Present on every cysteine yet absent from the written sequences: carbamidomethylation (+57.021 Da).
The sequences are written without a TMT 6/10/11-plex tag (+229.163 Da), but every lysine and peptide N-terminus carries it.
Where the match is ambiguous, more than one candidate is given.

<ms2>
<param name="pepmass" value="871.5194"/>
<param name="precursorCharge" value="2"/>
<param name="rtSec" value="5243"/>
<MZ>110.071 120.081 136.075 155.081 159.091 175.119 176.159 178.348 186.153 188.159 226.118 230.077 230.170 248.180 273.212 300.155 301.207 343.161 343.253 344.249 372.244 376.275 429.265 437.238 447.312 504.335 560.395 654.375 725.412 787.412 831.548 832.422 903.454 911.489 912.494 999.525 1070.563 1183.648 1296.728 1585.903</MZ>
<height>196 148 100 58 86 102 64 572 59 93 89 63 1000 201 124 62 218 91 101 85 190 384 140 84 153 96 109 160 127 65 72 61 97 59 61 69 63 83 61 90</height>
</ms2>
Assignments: 376.28 y1 | 447.31 y2 | 560.40 y3 | 831.55 y6 | 301.21 b1 | 372.24 b2 | 429.27 b3 | 654.38 b5 | 725.41 b6 | 911.49 b7 | 273.21 a1 | 344.25 a2 | 226.12 int. AGP | 159.09 imm(W) | 230.17 tag ion | 912.49 b7 isotope
Putative peptide: AAGPQAWSALLAK
Estimated probability: 99%
Elemental formula: C75[13C]8H134N18[15N]2O20; Calculated monoisotopic mass: 1741.0292 Da; Matched intensity: 53%; Bond coverage: 9 of 12; Taxon: Homo sapiens; Stretches of unproven order: P4-Q5, S8-L10

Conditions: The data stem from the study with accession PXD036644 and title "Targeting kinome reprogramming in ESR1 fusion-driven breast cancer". Organisms in this study: Homo sapiens and Mus musculus. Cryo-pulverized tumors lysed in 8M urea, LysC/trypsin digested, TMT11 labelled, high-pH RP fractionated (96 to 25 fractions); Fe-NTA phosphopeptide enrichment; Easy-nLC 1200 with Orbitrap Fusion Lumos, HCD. The sample: material: patient-derived xenograft tumor; clinical group: ER-positive breast cancer; fraction: 04. Digestion enzyme: trypsin. The method of fragmentation was HCD.